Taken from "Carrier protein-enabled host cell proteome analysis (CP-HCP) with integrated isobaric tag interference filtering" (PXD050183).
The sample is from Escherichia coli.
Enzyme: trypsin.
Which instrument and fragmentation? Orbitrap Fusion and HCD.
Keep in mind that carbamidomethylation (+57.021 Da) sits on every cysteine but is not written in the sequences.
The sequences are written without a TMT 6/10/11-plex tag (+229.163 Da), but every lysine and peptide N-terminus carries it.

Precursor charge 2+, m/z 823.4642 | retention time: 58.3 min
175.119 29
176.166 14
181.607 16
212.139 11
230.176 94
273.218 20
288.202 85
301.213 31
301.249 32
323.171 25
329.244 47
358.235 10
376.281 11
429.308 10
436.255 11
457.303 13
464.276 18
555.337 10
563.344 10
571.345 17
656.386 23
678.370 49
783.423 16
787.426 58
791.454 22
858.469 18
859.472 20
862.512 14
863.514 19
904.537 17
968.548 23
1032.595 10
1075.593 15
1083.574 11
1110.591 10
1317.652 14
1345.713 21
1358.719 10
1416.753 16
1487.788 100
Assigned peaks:
mz,ion
175.119,y1+ +R
288.202,y2+ +I
968.548,y8+
1083.574,y9+ +D
1345.713,y11+ +YV
301.213,b1+ +A
464.276,b2+ +Y
563.344,b3+ +V
678.370,b4+ +D
791.454,b5+ +I
904.537,b6+ +L
1032.595,b7+ +Q
1358.719,b10+ +NPD
Leading candidate: AYVDILQNPDIR (prob. 99%)
Modified residues: only the fixed ones
Chemical formula: C71[13C]4H121N18[15N]O22
Calculated monoisotopic mass: 1644.9038 Da
Precursor mass error: +6.1 ppm
Share of listed intensity explained: 34%
Cleavages seen: 9 of 11
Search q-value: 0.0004
From protein: Glutaredoxin 4 (grxD, P0AC71)
Protein positions: 48-59
Taxon: Escherichia coli